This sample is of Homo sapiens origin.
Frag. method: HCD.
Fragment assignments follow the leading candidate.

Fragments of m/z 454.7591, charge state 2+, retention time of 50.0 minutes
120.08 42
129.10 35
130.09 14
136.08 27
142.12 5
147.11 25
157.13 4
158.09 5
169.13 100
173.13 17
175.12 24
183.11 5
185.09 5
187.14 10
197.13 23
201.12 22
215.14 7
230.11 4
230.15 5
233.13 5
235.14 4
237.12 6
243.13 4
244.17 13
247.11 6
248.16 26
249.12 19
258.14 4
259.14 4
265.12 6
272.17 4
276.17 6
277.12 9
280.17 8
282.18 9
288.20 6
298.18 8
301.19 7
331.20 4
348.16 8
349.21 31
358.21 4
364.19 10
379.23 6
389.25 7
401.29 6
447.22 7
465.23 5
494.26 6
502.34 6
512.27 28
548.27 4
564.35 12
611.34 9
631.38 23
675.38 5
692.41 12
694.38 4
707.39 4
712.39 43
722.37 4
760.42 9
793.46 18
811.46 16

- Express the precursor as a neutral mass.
  (m/z − 1.00728) × 2 = 907.504 Da.

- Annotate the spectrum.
  129.10: y1-H2O | 130.09: y1-NH3 | 136.08: imm Y | 147.11: y1 | 169.13: a2 | 173.13: int VT-CO | 183.11: int VT-H2O | 197.13: b2 | 201.12: int VT | 230.15: y2-H2O | 237.12: int YT-CO | 247.11: int YT-H2O | 248.16: y2 | 265.12: int YT | 280.17: b3-H2O | 298.18: b3 | 331.20: y3-H2O | 349.21: y3 | 364.19: int TVY | 379.23: b4-H2O | 465.23: int TVYT | 494.26: y4-H2O | 512.27: y4 | 611.34: y5 | 694.38: y6-H2O | 712.39: y6 | 811.46: y7

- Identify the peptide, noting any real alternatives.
  PVTVYTTK
ID confidence: very strong

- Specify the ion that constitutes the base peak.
  The ion observed at m/z 169.13 is a2. It represents the first 2 residues (PV), charge 1+, minus CO.

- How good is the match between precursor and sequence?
  By calculation the m/z is 454.7580, which means an error of +2.4 ppm.